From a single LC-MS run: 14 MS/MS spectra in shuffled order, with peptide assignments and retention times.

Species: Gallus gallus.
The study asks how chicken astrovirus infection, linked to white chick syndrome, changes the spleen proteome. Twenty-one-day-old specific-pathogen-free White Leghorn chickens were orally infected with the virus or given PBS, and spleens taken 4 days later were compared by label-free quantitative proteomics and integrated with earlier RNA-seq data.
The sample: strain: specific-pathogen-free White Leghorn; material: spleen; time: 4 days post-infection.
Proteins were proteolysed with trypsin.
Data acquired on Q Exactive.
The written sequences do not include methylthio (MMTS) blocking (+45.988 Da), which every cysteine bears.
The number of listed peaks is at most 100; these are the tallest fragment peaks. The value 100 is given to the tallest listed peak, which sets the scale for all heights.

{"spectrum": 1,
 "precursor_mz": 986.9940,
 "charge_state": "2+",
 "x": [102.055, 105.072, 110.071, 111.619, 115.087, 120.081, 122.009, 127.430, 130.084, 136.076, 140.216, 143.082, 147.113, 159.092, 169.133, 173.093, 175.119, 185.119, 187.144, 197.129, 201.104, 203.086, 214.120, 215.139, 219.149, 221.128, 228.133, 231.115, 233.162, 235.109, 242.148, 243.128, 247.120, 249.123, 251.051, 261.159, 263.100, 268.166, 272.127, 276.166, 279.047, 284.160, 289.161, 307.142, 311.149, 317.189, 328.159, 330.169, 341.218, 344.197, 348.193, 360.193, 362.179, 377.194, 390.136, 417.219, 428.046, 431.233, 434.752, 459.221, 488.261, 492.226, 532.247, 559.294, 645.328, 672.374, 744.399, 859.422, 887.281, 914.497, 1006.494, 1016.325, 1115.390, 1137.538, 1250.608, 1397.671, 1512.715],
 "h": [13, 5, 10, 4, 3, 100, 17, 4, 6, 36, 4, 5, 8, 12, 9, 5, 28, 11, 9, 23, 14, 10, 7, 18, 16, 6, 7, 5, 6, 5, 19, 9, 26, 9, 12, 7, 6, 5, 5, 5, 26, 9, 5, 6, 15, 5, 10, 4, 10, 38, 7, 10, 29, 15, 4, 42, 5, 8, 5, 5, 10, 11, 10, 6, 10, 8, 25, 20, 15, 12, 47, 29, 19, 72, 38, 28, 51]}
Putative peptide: LTFVDFLMFDVLDQNR 0.99
Labelled peaks:
y1 +R	175.119
y2 +N	289.161
y3 +Q	417.219
y4 +D	532.247
y5 +L	645.328
y6 +V	744.399
y7 +D	859.422
y8 +F	1006.494
y9 +M	1137.538
y10 +L	1250.608
y11 +F	1397.671
y12 +D	1512.715
b2 +LT	215.139
b2-18	197.129
b3-18	344.197
a2	187.144
internal TF-28	221.128
internal FL-28	233.162
internal TF	249.123
internal FL	261.159
internal TFV	348.193
immonium F	120.081
Elution time: 173.8 minutes

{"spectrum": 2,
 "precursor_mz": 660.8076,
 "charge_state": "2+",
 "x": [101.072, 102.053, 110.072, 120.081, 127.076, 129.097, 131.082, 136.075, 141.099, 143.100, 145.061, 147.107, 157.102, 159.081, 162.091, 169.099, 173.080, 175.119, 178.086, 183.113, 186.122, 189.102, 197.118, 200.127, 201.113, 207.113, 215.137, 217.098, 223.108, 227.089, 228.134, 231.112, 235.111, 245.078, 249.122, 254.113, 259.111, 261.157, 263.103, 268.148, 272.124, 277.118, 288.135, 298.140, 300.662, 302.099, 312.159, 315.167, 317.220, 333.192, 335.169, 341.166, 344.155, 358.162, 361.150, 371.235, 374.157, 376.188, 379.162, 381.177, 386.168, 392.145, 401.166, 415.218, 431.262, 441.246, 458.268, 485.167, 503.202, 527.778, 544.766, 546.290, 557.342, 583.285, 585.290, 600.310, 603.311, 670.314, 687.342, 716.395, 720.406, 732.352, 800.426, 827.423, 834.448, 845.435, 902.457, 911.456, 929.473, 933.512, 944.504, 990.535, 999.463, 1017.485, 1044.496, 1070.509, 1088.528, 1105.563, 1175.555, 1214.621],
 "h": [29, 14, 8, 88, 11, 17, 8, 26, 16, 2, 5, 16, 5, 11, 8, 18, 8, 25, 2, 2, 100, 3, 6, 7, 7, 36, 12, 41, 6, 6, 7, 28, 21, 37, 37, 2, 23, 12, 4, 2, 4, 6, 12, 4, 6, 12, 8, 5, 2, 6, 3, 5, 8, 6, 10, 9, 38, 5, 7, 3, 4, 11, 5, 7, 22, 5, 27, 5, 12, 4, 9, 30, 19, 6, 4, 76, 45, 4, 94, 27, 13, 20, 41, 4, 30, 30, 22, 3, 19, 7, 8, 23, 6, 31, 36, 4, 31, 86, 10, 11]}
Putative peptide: EFDELSPEAQR 0.99
Labelled peaks:
y1 +R	175.119
y5	600.310
y5^2	300.662
y6 +S	687.342
y7 +L	800.426
y8 +E	929.473
y9 +D	1044.496
b2 +EF	277.118
b3 +D	392.145
y5-17	583.285
y6-17	670.314
y6-18^2	335.169
y8-18	911.456
b2-18	259.111
a2	249.122
internal PEA	298.140
internal DEL	358.162
immonium Q	101.072
immonium F	120.081
Elution time: 62.0 minutes

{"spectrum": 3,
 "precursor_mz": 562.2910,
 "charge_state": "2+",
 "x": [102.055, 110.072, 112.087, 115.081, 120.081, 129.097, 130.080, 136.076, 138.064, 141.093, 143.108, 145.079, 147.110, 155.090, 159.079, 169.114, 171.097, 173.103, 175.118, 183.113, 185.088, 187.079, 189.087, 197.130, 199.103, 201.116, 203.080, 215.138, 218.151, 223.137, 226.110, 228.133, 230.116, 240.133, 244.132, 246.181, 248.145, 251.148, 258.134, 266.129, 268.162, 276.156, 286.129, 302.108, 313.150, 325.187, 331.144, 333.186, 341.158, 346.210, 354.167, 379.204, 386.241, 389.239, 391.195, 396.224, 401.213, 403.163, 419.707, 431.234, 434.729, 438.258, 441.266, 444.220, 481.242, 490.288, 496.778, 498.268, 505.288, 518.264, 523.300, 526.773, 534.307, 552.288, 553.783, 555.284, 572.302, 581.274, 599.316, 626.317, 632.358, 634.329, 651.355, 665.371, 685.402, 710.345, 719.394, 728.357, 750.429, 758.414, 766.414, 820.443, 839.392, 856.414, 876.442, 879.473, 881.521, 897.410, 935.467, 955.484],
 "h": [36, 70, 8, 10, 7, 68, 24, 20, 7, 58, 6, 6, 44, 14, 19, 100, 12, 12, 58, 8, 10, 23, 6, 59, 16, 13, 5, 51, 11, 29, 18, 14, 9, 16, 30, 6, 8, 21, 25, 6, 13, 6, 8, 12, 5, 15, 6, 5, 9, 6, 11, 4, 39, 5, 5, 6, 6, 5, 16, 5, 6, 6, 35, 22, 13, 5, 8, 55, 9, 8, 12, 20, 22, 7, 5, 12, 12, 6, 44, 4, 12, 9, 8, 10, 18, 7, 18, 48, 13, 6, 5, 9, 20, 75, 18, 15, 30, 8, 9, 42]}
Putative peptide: APVQETPPER 0.99
Labelled peaks:
y1 +R	175.118
y3 +PE	401.213
y4 +P	498.268
y5 +T	599.316
y6 +E	728.357
y7 +Q	856.414
y8 +V	955.484
y9^2 +P	526.773
b3 +APV	268.162
b4 +Q	396.224
b6 +ET	626.317
y4-17	481.242
y6-18	710.345
y7-17	839.392
y7-18^2	419.707
y9-17^2	518.264
parent-17^2	553.783
internal PVQ	325.187
immonium E	102.055
immonium R-17	112.087
Elution time: 27.9 minutes

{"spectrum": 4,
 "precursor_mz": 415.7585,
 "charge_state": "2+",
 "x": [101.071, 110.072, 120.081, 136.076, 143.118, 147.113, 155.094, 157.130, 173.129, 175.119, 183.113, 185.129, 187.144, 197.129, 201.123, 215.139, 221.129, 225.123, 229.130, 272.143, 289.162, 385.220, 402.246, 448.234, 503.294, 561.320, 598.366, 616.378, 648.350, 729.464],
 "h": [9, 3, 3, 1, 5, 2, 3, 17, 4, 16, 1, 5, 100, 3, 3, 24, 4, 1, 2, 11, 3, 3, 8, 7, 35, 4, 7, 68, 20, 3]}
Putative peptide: TLLTLNR 0.99
Labelled peaks:
y1 +R	175.119
y2 +N	289.162
y3 +L	402.246
y4 +T	503.294
y5 +L	616.378
y6 +L	729.464
b2 +TL	215.139
y3-17	385.220
y5-18	598.366
b2-18	197.129
a2	187.144
Elution time: 64.3 minutes

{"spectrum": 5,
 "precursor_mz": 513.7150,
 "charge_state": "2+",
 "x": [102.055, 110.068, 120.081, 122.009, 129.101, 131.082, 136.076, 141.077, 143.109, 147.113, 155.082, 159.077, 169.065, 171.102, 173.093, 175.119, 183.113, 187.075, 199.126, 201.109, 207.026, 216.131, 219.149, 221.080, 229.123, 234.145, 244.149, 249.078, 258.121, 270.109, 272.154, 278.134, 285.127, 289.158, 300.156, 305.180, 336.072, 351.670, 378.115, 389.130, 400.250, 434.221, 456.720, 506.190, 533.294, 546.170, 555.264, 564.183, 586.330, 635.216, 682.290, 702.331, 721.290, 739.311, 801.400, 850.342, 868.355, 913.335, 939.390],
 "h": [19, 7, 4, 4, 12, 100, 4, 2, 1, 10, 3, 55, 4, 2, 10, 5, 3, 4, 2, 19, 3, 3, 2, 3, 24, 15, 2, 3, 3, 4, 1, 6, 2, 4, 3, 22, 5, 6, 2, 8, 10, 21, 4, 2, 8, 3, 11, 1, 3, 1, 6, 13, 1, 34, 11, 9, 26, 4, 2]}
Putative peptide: SAEGCVEASK 0.99
Labelled peaks:
y1 +K	147.113
y2 +S	234.145
y3 +A	305.180
y4 +E	434.221
y5 +V	533.294
y6 +C	682.290
y7 +G	739.311
y8 +E	868.355
y9 +A	939.390
b2 +SA	159.077
y1-18	129.101
y8-18	850.342
b3-18	270.109
a2	131.082
internal GC	207.026
internal VEA	300.156
internal CVE	378.115
immonium E	102.055
Elution time: 31.7 minutes

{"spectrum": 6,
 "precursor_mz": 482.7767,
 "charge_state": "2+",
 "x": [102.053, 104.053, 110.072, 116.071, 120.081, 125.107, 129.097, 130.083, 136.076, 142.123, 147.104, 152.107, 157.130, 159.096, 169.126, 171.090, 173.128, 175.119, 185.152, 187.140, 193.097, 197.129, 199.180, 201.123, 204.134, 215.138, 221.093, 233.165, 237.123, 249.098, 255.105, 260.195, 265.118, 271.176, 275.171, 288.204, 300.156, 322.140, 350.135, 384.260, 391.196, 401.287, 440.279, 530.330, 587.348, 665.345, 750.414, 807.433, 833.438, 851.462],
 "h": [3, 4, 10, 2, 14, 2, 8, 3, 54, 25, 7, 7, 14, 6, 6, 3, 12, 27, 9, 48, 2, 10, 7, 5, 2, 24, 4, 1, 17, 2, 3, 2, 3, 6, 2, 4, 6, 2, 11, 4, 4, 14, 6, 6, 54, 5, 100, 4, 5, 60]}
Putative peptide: ITYGELLR 0.99
Labelled peaks:
y1 +R	175.119
y2 +L	288.204
y3 +L	401.287
y4 +E	530.330
y5 +G	587.348
y6 +Y	750.414
y7 +T	851.462
b2 +IT	215.138
y2-17	271.176
y3-17	384.260
b2-18	197.129
internal YG-28	193.097
internal YG	221.093
internal TY-28	237.123
internal TY	265.118
internal GEL	300.156
internal TYG	322.140
internal YGE	350.135
immonium Y	136.076
Elution time: 81.2 minutes

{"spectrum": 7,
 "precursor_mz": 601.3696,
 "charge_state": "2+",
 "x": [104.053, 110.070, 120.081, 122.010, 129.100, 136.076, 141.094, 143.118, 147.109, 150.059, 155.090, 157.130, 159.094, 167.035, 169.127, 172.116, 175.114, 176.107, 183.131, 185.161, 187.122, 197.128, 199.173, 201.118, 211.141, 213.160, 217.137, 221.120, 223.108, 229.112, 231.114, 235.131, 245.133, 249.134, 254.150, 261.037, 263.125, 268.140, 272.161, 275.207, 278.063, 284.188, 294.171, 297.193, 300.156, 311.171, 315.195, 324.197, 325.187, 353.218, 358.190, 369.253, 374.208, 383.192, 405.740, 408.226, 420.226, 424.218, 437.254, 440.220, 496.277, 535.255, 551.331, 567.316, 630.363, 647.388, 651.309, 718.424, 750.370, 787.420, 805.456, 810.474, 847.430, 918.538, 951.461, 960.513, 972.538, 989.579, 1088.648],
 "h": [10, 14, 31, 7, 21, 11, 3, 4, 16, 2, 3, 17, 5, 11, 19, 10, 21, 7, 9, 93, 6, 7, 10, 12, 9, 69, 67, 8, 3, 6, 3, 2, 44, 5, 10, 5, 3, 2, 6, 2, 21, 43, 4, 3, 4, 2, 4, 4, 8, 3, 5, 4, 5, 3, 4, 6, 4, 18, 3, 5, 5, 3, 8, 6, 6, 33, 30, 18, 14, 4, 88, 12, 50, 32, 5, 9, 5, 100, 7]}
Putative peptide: IVAISAPLYVR 0.99
Labelled peaks:
y3 +YVR	437.254
y5 +PL	647.388
y5^2	324.197
y6 +A	718.424
y7 +S	805.456
y8 +I	918.538
y9 +A	989.579
y10 +V	1088.648
b2 +IV	213.160
y3-17	420.226
y5-17	630.363
internal AIS-18	254.150
internal AIS	272.161
internal PLY	374.208
immonium Y	136.076
Elution time: 100.2 minutes

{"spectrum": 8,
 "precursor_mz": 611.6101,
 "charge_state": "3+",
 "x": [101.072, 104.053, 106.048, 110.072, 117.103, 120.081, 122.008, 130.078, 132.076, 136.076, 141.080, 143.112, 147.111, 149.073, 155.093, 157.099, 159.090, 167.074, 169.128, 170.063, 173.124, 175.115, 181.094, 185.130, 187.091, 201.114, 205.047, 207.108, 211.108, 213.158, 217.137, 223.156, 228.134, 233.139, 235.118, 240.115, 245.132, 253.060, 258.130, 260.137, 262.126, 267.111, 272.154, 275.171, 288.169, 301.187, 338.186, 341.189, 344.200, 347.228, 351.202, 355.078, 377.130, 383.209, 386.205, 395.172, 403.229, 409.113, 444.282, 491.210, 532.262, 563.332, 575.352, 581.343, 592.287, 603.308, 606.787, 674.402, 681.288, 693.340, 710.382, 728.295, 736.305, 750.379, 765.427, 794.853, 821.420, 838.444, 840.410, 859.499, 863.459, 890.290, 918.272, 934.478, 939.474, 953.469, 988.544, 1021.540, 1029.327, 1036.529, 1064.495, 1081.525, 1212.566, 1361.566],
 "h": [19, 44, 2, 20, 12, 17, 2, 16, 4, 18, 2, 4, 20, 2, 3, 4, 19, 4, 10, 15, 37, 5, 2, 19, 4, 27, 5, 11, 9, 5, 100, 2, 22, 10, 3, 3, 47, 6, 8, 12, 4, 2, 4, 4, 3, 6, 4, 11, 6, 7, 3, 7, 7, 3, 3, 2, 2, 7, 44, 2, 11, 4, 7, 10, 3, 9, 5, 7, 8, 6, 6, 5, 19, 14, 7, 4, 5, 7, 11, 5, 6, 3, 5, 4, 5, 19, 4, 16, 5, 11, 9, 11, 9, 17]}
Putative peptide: MLVQCMQDQEHPSIK 0.99
Labelled peaks:
y1 +K	147.111
y3 +SI	347.228
y4 +P	444.282
y5 +H	581.343
y6 +E	710.382
y7 +Q	838.444
y8 +D	953.469
y9 +Q	1081.525
y10 +M	1212.566
y10^2	606.787
y11 +C	1361.566
y11^2	681.288
y13^2 +VQ	794.853
b2 +ML	245.132
b3 +V	344.200
y5-18	563.332
y7-17	821.420
y9-17	1064.495
y9-18^2	532.262
y12-18^2	736.305
a2	217.137
internal LV	213.158
internal VQ	228.134
internal HP	235.118
internal EH	267.111
internal VQC	377.130
immonium Q	101.072
immonium M	104.053
immonium H	110.072
Elution time: 81.5 minutes

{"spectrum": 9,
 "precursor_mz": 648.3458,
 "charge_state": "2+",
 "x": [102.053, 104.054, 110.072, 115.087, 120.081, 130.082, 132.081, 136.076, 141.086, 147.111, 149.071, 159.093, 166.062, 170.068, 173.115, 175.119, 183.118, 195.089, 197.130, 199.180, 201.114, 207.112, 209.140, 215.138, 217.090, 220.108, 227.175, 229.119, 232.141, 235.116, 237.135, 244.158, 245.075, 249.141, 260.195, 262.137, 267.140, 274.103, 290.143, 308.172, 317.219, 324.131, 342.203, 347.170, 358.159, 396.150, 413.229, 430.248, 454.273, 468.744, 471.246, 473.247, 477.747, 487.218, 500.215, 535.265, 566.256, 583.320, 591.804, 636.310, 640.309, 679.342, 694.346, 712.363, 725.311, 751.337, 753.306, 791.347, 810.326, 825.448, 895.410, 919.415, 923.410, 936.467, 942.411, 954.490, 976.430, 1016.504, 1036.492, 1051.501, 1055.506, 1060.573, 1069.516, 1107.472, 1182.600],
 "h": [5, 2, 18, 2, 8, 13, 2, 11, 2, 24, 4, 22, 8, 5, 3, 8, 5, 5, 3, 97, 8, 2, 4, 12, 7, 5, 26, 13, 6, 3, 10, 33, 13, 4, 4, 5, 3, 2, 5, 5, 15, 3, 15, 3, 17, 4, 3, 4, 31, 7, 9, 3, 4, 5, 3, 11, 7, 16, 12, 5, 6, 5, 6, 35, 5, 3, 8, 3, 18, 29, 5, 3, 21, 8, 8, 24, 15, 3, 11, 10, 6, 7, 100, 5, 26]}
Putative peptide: ILDEIEEHGIK 0.99
Labelled peaks:
y1 +K	147.111
y2 +I	260.195
y3 +G	317.219
y4 +H	454.273
y5 +E	583.320
y6 +E	712.363
y7 +I	825.448
y7^2	413.229
y8 +E	954.490
y8^2	477.747
y9 +D	1069.516
y9^2	535.265
y10 +L	1182.600
y10^2	591.804
b2 +IL	227.175
b3 +D	342.203
b4 +E	471.246
b9	1036.492
y6-18	694.346
y8-18^2	468.744
y9-18	1051.501
a2	199.180
internal HG	195.089
internal LD	229.119
internal DE	245.075
internal HGI	308.172
internal EHG	324.131
internal LDE	358.159
internal EEH	396.150
immonium H	110.072
Elution time: 67.1 minutes

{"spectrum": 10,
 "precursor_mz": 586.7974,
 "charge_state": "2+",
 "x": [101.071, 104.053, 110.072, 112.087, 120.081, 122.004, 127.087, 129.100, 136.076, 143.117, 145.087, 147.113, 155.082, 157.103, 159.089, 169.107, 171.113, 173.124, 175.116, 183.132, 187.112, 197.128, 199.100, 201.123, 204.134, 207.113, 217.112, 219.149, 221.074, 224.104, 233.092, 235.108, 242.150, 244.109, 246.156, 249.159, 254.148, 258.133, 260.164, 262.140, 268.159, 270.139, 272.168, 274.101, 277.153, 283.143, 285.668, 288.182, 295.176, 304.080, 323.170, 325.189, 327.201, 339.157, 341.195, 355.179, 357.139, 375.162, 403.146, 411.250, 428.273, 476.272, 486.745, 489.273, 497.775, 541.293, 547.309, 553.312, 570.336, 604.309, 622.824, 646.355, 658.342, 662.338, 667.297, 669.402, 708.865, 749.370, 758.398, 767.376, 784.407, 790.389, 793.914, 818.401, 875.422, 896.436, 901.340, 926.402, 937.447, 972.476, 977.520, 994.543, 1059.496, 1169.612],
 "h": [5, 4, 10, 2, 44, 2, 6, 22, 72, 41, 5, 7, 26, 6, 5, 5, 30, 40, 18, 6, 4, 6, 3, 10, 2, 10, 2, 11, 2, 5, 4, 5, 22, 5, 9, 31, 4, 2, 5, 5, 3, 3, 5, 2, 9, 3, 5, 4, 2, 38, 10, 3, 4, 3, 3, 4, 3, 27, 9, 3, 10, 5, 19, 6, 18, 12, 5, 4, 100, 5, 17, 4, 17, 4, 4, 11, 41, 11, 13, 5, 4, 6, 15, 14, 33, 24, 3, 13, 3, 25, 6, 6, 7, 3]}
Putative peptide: IYFSDATLDK 0.95
Labelled peaks:
y1 +K	147.113
y2 +D	262.140
y4 +TL	476.272
y5 +A	547.309
y6 +D	662.338
y7 +S	749.370
y8 +F	896.436
y9 +Y	1059.496
b2 +IY	277.153
a2	249.159
internal SDA	274.101
immonium F	120.081
immonium Y	136.076
Elution time: 77.6 minutes

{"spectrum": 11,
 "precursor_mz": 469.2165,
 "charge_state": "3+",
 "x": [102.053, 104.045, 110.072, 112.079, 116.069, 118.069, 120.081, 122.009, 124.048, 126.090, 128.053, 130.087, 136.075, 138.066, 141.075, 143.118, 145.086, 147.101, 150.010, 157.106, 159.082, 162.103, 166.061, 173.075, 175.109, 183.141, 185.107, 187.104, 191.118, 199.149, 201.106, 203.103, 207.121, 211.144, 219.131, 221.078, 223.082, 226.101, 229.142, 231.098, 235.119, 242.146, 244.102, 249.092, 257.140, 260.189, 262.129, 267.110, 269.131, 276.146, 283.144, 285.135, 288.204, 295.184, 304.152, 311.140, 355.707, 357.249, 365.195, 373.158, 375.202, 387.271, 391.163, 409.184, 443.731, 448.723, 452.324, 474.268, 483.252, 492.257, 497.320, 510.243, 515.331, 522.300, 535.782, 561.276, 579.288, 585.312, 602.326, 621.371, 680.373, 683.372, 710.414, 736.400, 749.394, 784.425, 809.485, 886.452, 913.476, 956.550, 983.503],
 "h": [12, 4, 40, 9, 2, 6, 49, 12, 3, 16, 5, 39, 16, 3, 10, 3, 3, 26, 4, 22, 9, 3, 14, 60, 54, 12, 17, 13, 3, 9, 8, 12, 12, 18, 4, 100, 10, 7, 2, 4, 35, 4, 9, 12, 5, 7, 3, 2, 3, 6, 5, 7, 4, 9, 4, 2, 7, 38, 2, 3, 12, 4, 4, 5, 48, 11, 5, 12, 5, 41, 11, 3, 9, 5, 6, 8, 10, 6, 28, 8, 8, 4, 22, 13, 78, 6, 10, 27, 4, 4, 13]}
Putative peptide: CVSSPHFQVAER 0.99
Labelled peaks:
y3 +AER	375.202
y4 +V	474.268
y5 +Q	602.326
y6 +F	749.394
y7 +H	886.452
y7^2	443.731
y8 +P	983.503
y8^2	492.257
y10^2 +SS	579.288
y8-18^2	483.252
a1	122.009
a2	221.078
internal SSPH	409.184
internal PHFQ	510.243
immonium H	110.072
immonium F	120.081
Elution time: 55.6 minutes

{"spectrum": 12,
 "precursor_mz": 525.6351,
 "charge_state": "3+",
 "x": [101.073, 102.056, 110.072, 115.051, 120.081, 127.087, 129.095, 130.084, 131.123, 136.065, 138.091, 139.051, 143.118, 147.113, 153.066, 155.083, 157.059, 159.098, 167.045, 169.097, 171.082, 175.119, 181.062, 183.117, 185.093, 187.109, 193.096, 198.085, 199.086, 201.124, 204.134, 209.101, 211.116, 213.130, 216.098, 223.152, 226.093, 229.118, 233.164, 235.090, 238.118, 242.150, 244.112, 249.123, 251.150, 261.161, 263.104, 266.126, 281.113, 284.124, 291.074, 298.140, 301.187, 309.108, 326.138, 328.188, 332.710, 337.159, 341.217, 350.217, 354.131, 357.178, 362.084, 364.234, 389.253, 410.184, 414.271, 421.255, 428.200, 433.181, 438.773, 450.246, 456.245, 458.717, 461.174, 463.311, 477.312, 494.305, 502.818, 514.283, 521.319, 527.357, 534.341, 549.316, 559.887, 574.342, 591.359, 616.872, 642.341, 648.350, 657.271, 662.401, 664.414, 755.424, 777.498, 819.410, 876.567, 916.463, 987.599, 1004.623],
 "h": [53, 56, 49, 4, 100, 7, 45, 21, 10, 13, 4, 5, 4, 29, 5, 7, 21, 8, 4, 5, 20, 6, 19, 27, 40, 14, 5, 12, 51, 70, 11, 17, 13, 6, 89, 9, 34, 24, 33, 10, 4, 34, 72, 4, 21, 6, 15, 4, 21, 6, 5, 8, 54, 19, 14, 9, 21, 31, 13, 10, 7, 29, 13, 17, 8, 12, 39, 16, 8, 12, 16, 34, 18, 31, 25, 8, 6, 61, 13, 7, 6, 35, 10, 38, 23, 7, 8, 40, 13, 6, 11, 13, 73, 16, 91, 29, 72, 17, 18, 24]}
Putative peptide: NEVDLQVLHLLGPK 0.98
Labelled peaks:
y1 +K	147.113
y3 +GP	301.187
y4 +L	414.271
y5 +L	527.357
y6 +H	664.414
y6^2	332.710
y7 +L	777.498
y7^2	389.253
y8 +V	876.567
y9 +Q	1004.623
y9^2	502.818
y11^2 +DL	616.872
y1-17	130.084
y9-17	987.599
y9-17^2	494.305
b3-17	326.138
a2	216.098
internal VDL	328.188
internal LQV	341.217
internal VLH	350.217
internal DLQ	357.178
internal LHL	364.234
internal HLLG	421.255
internal VDLQ	456.245
immonium E	102.056
immonium H	110.072
Elution time: 124.1 minutes

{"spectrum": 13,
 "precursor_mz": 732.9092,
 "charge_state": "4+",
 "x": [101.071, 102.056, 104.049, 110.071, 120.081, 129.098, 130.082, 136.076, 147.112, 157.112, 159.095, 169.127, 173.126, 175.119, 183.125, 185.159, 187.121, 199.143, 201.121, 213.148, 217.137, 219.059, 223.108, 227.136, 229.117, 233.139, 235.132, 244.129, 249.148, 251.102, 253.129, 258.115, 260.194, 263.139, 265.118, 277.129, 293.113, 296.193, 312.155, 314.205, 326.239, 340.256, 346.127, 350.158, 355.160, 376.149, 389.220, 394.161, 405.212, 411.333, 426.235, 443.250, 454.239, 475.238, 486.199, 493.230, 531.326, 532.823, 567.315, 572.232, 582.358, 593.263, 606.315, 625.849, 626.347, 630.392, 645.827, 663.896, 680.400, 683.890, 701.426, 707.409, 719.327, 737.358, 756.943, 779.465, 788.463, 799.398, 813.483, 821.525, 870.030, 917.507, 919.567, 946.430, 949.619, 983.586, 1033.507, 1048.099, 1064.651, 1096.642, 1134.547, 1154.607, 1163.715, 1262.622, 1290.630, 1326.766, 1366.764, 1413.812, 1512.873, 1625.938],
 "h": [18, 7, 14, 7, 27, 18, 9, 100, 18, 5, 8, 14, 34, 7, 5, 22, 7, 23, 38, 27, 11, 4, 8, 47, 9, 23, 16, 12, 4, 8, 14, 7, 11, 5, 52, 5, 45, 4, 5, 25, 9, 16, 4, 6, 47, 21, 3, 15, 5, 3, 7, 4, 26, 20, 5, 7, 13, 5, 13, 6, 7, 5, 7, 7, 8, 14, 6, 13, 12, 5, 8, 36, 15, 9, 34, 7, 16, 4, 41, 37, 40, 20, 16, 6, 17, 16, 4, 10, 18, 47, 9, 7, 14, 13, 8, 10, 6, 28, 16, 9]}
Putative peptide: YETVLMPEQVILVSYVDKPHITLIK 0.99
Labelled peaks:
y1 +K	147.112
y2 +I	260.194
y7	821.525
y8 +K	949.619
y9 +D	1064.651
y9^2	532.823
y10 +V	1163.715
y10^2	582.358
y11 +Y	1326.766
y11^2	663.896
y12 +S	1413.812
y12^2	707.409
y13 +V	1512.873
y13^2	756.943
y14 +L	1625.938
y14^2	813.483
y15^2 +I	870.030
y16^2 +V	919.567
y17^2 +Q	983.586
y18^2 +E	1048.099
y19^2 +P	1096.642
b2 +YE	293.113
b3 +T	394.161
b4 +V	493.230
b5 +L	606.315
b6 +M	737.358
b3-18	376.149
a2	265.118
internal TV	201.121
internal SY-28	223.108
internal DK	244.129
internal SY	251.102
internal TVL	314.205
internal PEQ	355.160
internal ETVL	443.250
internal MPEQ	486.199
internal PEQVI	567.315
internal PEQVIL	680.400
immonium Q	101.071
immonium E	102.056
immonium H	110.071
immonium Y	136.076
Probably co-isolated: YVAAISSGSVPCVESAVTALAR/3 at m/z 733.04, with y1 175.119, b2 263.139, b4 405.212, y5 531.326, y6 630.392, y7 701.426, y8 788.463, y9 917.507, y12 1262.622
Elution time: 148.0 minutes

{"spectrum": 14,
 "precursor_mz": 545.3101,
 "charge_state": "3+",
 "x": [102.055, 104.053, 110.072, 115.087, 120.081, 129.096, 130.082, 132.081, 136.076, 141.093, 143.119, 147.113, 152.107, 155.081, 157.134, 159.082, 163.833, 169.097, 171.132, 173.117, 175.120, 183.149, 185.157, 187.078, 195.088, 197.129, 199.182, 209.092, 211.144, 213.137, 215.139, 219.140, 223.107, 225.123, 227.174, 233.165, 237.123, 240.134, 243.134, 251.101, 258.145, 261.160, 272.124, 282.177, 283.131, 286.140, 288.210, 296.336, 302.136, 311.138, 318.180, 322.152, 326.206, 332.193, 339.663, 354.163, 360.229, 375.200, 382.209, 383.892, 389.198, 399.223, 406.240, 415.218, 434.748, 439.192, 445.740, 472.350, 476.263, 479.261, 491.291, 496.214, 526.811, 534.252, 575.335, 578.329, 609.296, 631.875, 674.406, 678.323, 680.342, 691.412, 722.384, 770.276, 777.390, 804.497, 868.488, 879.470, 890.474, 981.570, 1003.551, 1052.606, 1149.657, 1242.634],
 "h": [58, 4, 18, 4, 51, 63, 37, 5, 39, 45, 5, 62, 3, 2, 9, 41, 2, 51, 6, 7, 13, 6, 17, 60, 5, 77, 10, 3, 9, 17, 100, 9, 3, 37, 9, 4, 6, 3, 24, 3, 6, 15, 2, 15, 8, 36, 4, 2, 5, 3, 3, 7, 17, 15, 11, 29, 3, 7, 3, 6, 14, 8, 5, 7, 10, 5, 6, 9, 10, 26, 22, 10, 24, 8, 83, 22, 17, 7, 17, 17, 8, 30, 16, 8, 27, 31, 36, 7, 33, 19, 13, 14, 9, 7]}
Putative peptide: ELELPALGHSDVLIK 0.99
Labelled peaks:
y1 +K	147.113
y4 +VLI	472.350
y6 +SD	674.406
y7^2 +H	406.240
y8 +G	868.488
y8^2	434.748
y9 +L	981.570
y9^2	491.291
y10 +A	1052.606
y10^2	526.811
y11 +P	1149.657
y11^2	575.335
y12^2 +L	631.875
b2 +EL	243.134
b2-18	225.123
b3-18	354.163
a1	102.055
a2	215.139
internal SDV	302.136
internal SDVL	415.218
internal HSDV	439.192
internal PALGH	476.263
immonium H	110.072
Elution time: 116.8 minutes